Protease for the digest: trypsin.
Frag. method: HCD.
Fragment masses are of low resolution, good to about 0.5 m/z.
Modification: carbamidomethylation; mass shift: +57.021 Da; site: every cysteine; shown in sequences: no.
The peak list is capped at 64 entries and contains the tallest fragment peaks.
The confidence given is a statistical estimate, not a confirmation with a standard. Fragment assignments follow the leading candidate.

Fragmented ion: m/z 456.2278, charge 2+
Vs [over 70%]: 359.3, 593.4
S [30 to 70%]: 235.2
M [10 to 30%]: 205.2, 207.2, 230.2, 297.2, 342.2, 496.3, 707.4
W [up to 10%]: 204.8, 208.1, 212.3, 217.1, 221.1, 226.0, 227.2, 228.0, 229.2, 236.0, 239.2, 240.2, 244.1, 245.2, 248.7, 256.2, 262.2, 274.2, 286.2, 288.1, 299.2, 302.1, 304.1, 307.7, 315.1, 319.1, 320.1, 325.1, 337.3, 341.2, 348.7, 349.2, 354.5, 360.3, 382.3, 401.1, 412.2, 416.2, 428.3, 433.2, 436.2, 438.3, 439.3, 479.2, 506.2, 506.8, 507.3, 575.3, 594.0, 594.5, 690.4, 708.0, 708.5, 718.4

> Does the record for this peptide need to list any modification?
Negative.

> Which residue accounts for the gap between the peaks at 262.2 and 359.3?
Observed difference: 97.1. Matching residue: proline (P). Residue mass: 97.1.

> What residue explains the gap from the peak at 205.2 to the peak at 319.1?
The peaks are 113.9 apart, matching asparagine (N) with residue mass 114.0.

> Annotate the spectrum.
m/z 205.2: b2
m/z 248.7: y4^2
m/z 262.2: y2
m/z 297.2: y5^2
m/z 302.1: b3-17
m/z 319.1: b3
m/z 341.2: y3-18
m/z 342.2: y3-17
m/z 359.3: y3
m/z 360.3: y3+i
m/z 416.2: b4
m/z 496.3: y4
m/z 575.3: y5-18
m/z 593.4: y5
m/z 707.4: y6

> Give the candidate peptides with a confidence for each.
#1 GFNPHPSR: 99%

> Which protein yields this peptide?
Ubiquitin carboxyl-terminal hydrolase 54 (USP54, Q70EL1), residues 770 to 777.

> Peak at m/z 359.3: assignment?
The m/z 359.3 peak is y3, meaning the last 3 residues (PSR), charge 1+.

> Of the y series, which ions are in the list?
y2, y3, y4, y5 and y6.